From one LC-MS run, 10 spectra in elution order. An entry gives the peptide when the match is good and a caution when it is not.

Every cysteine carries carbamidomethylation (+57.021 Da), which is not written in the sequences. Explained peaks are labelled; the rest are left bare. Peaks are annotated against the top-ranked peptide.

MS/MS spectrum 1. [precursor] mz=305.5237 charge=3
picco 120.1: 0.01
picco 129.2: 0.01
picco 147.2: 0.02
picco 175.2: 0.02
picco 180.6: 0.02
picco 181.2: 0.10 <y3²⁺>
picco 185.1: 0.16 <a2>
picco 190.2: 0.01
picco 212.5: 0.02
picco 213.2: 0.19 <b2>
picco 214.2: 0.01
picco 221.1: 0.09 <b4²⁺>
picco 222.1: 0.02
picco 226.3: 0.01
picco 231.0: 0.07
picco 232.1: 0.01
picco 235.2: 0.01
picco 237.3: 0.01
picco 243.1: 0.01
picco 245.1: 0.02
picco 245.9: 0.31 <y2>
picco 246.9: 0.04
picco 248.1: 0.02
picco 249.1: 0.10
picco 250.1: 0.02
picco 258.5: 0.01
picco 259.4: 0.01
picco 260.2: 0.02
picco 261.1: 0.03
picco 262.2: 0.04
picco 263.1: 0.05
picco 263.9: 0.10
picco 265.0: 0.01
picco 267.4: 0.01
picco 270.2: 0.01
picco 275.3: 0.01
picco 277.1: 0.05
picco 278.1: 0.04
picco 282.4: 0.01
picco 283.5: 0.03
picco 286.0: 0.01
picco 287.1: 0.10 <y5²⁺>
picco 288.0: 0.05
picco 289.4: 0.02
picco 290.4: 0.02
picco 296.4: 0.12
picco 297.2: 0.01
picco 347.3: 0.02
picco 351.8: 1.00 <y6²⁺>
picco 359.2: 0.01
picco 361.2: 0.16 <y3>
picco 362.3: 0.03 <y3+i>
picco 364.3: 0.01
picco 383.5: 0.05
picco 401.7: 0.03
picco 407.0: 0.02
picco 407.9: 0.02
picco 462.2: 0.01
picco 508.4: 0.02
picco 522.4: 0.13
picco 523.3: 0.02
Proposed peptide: LVEVIDVK
Confidence: 45%
Also possible: LVEVLDVK - 45%
These differ only by I and L, which have the same mass.

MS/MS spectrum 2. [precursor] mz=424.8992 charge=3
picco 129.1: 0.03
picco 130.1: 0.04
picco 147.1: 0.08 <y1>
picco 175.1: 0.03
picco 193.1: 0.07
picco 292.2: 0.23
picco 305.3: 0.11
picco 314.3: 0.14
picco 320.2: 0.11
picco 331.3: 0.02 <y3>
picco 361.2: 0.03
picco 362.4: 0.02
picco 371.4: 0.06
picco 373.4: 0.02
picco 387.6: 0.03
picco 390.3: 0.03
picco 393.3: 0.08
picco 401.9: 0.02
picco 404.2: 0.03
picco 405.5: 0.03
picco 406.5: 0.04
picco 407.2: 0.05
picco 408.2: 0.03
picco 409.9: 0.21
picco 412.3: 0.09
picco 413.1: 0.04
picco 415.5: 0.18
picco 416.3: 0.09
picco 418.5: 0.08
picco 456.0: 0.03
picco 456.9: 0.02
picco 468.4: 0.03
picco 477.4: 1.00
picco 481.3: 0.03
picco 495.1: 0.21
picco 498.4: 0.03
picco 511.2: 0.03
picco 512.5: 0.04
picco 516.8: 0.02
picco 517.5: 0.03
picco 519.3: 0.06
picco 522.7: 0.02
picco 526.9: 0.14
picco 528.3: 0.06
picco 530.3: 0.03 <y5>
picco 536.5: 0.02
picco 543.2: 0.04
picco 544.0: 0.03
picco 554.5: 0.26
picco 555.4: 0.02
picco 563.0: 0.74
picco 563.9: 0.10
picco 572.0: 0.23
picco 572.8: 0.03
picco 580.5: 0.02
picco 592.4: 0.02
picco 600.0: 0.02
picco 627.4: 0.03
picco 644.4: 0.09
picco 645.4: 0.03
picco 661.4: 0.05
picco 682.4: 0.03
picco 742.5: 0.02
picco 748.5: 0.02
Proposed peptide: QQEIEDAKALK
Confidence: 65%
Also possible: other - 35%

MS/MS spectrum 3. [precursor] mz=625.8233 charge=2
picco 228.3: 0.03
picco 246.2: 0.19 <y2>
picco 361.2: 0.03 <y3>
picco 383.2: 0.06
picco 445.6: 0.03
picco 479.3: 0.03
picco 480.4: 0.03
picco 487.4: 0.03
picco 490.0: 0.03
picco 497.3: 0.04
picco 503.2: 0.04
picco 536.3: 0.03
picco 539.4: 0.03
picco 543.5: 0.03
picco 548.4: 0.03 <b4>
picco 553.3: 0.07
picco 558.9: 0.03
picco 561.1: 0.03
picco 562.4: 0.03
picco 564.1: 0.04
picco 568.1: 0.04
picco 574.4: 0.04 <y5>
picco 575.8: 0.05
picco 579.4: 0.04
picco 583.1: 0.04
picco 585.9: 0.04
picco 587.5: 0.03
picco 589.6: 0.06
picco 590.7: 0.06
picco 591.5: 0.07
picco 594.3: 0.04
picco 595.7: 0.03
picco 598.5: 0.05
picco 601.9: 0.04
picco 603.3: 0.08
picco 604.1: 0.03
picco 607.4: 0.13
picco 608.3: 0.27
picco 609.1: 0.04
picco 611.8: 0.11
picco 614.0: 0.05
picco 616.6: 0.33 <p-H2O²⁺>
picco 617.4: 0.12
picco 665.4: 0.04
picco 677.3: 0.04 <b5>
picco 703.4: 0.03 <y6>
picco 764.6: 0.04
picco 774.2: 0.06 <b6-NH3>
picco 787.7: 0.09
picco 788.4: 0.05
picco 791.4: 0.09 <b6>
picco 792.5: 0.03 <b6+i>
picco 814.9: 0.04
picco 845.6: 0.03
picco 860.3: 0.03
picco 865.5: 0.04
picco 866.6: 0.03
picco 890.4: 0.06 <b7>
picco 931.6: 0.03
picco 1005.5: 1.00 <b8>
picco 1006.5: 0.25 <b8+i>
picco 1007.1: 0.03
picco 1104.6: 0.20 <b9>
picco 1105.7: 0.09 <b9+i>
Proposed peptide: YRVEENVDVK
Confidence: 99%

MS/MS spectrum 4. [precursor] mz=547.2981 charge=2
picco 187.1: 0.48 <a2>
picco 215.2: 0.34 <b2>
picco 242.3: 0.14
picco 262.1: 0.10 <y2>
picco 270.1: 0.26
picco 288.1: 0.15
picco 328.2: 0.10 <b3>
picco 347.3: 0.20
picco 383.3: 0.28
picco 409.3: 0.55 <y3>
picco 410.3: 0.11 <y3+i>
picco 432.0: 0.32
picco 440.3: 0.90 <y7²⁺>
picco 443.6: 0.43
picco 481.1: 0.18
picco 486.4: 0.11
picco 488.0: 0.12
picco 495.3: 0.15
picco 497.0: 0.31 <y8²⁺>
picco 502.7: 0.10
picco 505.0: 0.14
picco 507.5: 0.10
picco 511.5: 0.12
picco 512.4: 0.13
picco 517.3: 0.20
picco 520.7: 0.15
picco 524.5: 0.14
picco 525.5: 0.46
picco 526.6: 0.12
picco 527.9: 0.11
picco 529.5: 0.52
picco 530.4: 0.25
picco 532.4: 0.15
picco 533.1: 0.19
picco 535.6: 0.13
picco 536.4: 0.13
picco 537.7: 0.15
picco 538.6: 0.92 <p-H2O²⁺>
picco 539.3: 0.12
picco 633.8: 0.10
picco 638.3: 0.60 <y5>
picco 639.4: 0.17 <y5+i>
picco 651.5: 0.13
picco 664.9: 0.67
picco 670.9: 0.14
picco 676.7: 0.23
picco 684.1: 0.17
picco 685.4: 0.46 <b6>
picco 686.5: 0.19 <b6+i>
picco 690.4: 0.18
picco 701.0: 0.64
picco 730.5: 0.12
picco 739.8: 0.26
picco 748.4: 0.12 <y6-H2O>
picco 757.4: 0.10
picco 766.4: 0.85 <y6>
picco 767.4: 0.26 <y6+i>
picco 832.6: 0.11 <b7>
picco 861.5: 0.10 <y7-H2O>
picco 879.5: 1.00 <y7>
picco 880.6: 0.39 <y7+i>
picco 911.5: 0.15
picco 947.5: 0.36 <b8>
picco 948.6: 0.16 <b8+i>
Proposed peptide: TLIKNDFDK
Confidence: 99%

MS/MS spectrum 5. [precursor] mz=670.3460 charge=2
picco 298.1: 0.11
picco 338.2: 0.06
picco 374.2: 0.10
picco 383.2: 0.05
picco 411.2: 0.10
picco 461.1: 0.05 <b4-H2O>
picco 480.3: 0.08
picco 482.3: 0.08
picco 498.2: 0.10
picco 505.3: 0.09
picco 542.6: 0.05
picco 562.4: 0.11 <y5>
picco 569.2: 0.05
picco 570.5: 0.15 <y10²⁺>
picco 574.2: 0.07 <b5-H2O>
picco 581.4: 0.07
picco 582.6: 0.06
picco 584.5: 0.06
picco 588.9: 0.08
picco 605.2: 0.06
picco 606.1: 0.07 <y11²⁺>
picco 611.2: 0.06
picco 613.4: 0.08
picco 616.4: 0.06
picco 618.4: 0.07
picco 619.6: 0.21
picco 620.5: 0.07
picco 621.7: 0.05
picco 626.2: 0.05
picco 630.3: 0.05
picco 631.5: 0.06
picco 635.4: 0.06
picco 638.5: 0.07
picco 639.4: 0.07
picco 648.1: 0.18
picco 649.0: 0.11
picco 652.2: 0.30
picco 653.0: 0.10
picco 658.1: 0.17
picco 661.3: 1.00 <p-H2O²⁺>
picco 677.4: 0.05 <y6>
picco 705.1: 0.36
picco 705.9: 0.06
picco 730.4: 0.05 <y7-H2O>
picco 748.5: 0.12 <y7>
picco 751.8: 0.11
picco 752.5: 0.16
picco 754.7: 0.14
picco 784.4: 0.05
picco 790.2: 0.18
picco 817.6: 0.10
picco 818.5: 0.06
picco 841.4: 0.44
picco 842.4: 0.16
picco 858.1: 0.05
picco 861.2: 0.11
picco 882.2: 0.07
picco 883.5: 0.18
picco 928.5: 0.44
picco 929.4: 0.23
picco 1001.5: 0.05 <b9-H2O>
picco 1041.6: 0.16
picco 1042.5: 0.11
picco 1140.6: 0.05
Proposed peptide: EAYDLADKLSSK
Confidence: 70%
Also possible: other - 30%

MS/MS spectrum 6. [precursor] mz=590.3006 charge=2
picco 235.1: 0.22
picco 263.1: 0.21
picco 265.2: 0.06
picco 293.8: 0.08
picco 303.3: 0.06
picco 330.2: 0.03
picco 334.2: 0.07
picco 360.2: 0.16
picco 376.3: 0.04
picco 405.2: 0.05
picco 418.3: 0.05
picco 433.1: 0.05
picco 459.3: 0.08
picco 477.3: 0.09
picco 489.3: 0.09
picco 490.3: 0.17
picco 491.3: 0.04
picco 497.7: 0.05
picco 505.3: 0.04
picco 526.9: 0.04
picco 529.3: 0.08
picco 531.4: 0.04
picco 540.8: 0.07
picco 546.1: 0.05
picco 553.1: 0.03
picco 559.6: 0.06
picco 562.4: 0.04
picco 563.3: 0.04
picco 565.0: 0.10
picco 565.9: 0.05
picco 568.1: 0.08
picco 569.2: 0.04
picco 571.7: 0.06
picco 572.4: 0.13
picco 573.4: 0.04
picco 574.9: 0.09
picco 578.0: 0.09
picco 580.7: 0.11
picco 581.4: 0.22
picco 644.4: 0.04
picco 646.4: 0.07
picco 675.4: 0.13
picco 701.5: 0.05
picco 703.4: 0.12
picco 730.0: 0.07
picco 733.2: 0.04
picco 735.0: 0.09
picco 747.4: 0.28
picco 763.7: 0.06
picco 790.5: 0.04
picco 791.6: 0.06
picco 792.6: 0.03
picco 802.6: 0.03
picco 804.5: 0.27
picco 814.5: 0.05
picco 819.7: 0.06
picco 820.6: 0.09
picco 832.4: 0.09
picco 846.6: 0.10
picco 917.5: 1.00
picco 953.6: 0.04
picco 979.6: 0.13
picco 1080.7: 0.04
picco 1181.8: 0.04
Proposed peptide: no confident match

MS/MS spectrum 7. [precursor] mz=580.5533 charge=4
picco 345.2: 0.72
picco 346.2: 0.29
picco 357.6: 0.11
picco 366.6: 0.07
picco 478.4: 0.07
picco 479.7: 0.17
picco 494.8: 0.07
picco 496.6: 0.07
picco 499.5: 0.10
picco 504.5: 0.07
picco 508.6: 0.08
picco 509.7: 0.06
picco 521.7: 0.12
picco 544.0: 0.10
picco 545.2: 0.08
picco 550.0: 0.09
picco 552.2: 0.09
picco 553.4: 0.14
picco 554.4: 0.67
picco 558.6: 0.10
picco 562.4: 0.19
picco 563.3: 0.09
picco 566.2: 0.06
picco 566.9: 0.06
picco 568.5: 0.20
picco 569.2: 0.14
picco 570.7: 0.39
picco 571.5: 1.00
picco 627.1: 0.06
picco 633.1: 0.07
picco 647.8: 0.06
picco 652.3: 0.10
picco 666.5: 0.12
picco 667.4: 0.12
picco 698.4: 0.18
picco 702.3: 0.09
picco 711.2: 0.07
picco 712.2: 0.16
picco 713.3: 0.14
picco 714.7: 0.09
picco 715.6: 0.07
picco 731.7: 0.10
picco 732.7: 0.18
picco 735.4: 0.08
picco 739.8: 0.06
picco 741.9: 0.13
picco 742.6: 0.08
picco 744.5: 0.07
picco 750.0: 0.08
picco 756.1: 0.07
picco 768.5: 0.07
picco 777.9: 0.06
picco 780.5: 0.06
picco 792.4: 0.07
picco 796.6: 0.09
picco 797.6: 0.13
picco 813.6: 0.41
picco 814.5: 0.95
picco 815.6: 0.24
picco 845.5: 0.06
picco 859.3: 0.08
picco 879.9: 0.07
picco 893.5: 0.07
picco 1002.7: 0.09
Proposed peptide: no reliable match

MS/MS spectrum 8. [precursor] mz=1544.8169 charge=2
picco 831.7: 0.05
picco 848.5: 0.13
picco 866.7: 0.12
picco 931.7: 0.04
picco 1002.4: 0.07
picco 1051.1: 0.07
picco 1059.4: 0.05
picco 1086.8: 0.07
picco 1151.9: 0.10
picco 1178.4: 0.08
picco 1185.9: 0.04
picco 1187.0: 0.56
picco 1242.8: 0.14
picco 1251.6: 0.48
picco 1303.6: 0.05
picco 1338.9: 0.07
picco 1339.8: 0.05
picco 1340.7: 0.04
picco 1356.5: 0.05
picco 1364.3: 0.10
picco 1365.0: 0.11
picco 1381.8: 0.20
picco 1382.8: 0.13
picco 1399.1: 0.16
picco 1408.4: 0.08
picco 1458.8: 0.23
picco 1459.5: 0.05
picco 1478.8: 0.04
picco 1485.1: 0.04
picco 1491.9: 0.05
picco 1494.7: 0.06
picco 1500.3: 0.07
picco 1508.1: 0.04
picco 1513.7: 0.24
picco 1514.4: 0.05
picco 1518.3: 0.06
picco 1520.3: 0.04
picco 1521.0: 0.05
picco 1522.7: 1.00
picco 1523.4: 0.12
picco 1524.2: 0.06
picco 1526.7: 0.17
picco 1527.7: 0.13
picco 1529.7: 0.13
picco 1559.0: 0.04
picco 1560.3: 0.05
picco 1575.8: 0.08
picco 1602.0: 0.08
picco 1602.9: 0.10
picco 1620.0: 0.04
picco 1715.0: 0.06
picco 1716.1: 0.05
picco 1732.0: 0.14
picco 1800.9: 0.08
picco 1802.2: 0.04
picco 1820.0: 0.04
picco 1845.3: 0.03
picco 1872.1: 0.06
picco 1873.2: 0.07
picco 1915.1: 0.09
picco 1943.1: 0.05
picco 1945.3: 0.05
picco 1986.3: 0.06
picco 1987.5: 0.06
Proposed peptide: no reliable match

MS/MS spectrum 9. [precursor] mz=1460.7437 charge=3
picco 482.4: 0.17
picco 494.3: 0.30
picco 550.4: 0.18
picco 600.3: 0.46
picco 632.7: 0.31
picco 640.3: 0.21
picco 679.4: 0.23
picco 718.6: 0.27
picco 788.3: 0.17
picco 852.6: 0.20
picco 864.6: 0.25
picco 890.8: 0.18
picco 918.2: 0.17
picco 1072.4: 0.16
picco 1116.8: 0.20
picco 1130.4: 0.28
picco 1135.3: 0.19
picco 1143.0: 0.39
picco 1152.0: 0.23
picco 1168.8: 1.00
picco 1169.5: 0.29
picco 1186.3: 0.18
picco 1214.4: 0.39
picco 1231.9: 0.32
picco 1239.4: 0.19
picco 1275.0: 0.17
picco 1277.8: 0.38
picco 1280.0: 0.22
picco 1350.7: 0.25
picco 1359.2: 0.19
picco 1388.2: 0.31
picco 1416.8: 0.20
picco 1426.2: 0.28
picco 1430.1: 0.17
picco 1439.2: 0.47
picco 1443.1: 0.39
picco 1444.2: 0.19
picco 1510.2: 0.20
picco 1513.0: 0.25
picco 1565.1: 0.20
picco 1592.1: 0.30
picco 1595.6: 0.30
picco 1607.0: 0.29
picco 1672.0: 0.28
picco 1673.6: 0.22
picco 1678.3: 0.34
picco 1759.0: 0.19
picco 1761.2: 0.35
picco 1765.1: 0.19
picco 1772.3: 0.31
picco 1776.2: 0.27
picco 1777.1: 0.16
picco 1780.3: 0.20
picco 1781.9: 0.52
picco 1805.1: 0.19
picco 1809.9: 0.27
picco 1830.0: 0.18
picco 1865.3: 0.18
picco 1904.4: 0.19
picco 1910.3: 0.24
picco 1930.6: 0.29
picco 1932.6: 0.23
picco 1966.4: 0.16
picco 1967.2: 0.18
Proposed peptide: unknown

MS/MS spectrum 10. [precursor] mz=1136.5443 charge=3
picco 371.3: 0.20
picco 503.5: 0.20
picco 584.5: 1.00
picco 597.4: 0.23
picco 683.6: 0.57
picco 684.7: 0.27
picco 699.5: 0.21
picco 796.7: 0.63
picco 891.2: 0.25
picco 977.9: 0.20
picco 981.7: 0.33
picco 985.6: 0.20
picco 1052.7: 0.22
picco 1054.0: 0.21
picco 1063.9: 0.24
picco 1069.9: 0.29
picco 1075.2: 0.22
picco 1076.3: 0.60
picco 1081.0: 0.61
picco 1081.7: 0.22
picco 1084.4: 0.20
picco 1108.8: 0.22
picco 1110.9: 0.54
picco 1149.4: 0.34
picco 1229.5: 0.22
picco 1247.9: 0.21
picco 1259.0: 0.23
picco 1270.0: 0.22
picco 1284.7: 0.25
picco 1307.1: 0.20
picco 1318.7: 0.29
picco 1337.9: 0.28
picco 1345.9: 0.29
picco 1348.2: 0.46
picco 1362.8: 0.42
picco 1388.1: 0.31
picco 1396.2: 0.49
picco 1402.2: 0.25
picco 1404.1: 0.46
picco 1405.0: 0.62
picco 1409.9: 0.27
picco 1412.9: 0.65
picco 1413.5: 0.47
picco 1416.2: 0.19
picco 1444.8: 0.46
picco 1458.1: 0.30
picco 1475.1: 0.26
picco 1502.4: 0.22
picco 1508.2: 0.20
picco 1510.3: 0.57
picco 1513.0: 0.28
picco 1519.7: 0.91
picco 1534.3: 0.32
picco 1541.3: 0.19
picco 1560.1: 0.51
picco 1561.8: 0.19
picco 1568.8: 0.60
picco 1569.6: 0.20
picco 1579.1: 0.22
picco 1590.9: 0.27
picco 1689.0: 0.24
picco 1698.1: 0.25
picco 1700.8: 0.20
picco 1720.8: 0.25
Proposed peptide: unassigned

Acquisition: Source species: Staphylococcus aureus subsp. aureus str. Newman. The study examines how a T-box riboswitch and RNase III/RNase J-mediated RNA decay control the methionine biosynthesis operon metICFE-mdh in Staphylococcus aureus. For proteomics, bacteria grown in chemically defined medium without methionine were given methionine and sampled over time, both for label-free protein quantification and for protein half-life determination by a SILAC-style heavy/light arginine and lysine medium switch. Sample details: strain: Newman; material: cells; medium: chemically defined medium without methionine; treatment: methionine addition after methionine deprivation; dose: 10 mM methionine; time: 60 min after methionine addition; method: Orbitrap Elite, label-free. Digestion: trypsin. For these spectra the fragmentation method was CID. MS2 resolution: low (0.5 m/z tolerance).